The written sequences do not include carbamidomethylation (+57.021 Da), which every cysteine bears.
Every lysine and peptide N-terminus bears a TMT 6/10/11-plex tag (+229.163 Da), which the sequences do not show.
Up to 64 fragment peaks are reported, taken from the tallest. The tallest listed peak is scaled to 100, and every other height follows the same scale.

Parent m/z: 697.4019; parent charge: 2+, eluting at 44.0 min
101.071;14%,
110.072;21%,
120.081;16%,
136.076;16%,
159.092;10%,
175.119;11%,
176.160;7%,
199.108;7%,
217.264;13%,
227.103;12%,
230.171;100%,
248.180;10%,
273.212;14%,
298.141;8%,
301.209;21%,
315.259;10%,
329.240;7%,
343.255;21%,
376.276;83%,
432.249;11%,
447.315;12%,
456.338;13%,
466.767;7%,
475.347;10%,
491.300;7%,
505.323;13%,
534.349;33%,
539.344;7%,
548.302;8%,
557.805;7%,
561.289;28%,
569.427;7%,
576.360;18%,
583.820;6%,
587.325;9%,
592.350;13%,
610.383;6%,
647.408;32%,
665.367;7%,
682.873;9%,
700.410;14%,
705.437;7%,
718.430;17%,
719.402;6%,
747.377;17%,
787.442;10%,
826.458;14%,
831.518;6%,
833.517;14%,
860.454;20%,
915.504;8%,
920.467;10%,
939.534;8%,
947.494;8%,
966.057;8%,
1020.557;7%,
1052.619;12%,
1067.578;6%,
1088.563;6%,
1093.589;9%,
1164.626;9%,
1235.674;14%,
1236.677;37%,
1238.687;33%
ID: AMEWISAK, 0.99
Formula: C58[13C]8H106N12[15N]2O16S | Explained intensity: 39% | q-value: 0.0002
Annotated peaks: 159.092 imm W, 230.171 intact tag, 273.212 a1, 301.209 b1, 376.276 y1, 432.249 b2, 447.315 y2, 534.349 y3, 561.289 b3, 747.377 b4, 833.517 y5, 860.454 b5, 947.494 b6, 1093.589 y7
Apparently also in the isolation window: ILISEAYK, 2+, precursor 697.94. Ions: 456.338 b2, 539.344 y2, 569.427 b3, 610.383 y3, 826.458 y5, 939.534 y6, 1052.619 y7

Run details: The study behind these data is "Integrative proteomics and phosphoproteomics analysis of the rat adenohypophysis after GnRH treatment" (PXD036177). Source species: Rattus norvegicus. Peptides were generated by digestion with trypsin. Tandem mass spectra were obtained on Q Exactive HF by means of HCD fragmentation.